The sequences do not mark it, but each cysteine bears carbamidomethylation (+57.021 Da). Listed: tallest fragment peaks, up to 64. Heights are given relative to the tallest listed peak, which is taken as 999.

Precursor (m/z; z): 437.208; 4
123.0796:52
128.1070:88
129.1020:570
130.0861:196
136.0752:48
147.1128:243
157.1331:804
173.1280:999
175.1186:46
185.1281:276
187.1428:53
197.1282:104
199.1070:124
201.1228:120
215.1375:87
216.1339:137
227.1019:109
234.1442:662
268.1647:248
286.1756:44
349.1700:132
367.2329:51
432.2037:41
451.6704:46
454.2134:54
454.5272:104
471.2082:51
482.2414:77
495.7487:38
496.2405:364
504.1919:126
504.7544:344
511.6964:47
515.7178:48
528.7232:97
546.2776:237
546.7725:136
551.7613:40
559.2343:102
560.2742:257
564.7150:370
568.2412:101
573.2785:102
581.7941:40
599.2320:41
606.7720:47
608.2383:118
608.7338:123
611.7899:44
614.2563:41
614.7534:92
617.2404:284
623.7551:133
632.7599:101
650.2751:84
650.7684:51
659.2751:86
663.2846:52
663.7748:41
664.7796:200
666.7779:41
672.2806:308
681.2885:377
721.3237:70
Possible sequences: not identified

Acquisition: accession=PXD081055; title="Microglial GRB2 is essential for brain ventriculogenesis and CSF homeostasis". Sample organism: Mus musculus. Conditions of this sample: material: whole brain; genotype: microglia-specific Grb2 knockout (Cx3cr1-Cre Grb2 fl/fl); health: hydrocephalus. The digest was prepared with trypsin. Spectra from Q Exactive Plus, fragmentation method HCD.